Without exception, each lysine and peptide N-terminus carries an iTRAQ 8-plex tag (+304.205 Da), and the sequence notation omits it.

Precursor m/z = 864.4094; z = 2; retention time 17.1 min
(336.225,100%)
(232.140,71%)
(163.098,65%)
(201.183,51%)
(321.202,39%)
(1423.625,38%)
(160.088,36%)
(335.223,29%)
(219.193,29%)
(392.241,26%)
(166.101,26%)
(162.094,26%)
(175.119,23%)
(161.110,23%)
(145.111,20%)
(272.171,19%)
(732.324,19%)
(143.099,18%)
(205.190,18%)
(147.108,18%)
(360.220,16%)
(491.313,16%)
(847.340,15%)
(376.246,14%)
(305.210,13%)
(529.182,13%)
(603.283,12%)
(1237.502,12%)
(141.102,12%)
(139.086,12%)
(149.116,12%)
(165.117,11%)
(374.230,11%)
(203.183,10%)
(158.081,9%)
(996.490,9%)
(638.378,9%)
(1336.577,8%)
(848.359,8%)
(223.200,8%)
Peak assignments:
  175.119 y1
  232.140 y2
  603.283 y6
  732.324 y7
  1237.502 y11
  1336.577 y12
  392.241 b1
  491.313 b2
  638.378 b3
  996.490 b6
  305.210 whole tag
Likeliest peptide: SVFQDDEGQADGR
ID confidence: 99%
Alternative assignments: nothing close
Chemical formula: C64[13C]7H110N21[15N]O28; Theoretical neutral mass: 1726.8065 Da; Precursor error: -1.3 ppm; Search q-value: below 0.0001

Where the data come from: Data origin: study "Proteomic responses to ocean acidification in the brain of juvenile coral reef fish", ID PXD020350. The sample is from Acanthochromis polyacanthus. The study examines how elevated CO2 (short-term, long-term developmental and inter-generational exposure) affects the brain proteome of 5-week-old juvenile spiny damselfish whose parents were either behaviourally sensitive or tolerant to elevated CO2. Pools of three brains per treatment and parental phenotype were labelled with iTRAQ 8-plex, giving two experiments (two family lines) each mixing four CO2 treatments for two parental phenotypes. Whole brain proteins from AllPrep flow-through, acetone precipitated, urea lysis, trypsin digestion, Sep-Pak desalting, iTRAQ 8-plex labelling of pooled samples, SCX fractionation into 15 fractions, nanoLC-MS/MS on Q Exactive HF, positive mode, top-10 HCD, three technical replicates. The sample: material: whole brain; time: juvenile, 5 weeks old; extract: protein, tryptic peptides, SCX fractionated; mixed channels: control and elevated CO2 (short-term, long-term, inter-generational) for sensitive and tolerant parental phenotypes. Proteolytic enzyme: trypsin. Mass spectrometer used: Q Exactive HF.